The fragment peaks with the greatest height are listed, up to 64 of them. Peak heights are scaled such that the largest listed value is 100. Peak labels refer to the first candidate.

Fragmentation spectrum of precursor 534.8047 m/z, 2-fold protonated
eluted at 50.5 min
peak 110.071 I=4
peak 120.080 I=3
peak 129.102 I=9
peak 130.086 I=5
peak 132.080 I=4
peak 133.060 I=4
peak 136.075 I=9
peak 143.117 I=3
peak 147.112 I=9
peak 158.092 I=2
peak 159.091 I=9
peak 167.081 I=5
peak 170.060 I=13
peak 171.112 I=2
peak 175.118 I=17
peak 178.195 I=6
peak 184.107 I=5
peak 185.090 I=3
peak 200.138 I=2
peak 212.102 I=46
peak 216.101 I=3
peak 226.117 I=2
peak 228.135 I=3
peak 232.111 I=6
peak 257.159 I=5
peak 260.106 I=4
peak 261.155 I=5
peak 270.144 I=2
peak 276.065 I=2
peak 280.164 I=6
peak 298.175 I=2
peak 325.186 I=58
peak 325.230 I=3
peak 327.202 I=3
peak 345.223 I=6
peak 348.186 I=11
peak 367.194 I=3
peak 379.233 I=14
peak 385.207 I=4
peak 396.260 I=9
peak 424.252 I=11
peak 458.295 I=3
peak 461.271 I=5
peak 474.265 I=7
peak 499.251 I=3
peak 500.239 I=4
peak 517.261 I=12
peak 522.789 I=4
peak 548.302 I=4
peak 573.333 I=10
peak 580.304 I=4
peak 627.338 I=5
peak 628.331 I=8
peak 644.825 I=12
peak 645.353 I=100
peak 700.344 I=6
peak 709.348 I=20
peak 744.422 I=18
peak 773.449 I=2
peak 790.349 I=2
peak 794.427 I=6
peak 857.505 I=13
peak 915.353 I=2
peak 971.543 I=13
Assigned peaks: 147.112 y1, 261.155 y2, 348.186 y3, 461.271 y4, 548.302 y5, 645.353 y6, 744.422 y7, 857.505 y8, 971.543 y9, 212.102 b2, 325.186 b3, 424.252 b4, 129.102 y1-H2O, 130.086 y1-NH3, 627.338 y6-H2O, 628.331 y6-NH3, 184.107 a2, 396.260 a4, 167.081 internal PS-H2O, 185.090 internal PS, 200.138 internal NL-CO, 228.135 internal NL, 280.164 internal PSI-H2O, 298.175 internal PSI, 327.202 internal NLV, 385.207 internal PSIS, 499.251 internal PSISN
Peptide call: PNLVPSISNK (confident, 99%)
Bond coverage: 9 of 9 | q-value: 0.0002 | Observed mass: 1067.595 Da | Stretches of unproven order: none

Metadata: The sample was obtained from Homo sapiens. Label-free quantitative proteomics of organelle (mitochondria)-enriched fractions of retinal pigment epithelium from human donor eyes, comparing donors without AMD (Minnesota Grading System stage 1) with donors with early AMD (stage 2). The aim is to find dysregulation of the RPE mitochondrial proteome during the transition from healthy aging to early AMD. Sample details: material: retinal pigment epithelium, organelle-enriched fraction; clinical group: no AMD (Minnesota Grading System stage 1). The sample was digested using trypsin. For these measurements the instrument was Orbitrap Fusion Lumos.